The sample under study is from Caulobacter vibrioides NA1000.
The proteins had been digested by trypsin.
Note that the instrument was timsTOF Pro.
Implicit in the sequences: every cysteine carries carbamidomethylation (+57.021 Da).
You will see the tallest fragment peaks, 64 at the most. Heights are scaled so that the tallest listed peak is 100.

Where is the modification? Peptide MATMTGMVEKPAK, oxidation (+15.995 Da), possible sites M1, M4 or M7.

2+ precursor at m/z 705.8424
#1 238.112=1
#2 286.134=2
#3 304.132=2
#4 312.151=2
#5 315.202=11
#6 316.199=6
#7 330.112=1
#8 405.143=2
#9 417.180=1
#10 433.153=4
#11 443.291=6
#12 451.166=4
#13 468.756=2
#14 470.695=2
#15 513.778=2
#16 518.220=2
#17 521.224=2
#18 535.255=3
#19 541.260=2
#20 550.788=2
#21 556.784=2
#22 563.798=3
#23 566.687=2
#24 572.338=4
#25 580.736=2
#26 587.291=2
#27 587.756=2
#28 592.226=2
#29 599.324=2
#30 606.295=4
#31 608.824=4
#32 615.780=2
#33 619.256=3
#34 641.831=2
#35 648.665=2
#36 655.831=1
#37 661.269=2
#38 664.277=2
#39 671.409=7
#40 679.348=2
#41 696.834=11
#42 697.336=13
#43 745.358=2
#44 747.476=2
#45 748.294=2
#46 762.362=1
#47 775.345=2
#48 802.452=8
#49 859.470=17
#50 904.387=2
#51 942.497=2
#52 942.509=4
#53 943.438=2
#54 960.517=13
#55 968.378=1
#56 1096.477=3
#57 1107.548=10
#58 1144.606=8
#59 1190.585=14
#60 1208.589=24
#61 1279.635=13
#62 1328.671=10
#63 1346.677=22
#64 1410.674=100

Checked against y10 at 1107.548, y11 at 1208.589 and y12 at 1279.635: M4 fits, no fit for M1. When tested against y7 at 802.452, y8 at 859.470 and y9 at 960.517, the placement at M4 holds and the placement at M7 does not. The modification is assigned to M4: MATM(+15.99)TGMVEKPAK.

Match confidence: 99%
Marked peaks: 315.202 is y3; 443.291 is y4; 572.338 is y5; 671.409 is y6; 802.452 is y7; 859.470 is y8; 960.517 is y9; 1107.548 is y10; 1208.589 is y11; 1279.635 is y12; 304.132 is b3; 451.166 is b4; 968.378 is b9; 1096.477 is b10; 942.509 is y9-H2O; 1144.606 is y11-CH4SO; 1190.585 is y11-H2O; 433.153 is b4-H2O; 775.345 is b8-CH4SO; 904.387 is b9-CH4SO; 696.834 is prec-H2O^2; 697.336 is prec-NH3^2; 1410.674 is prec; 417.180 is int. GMVE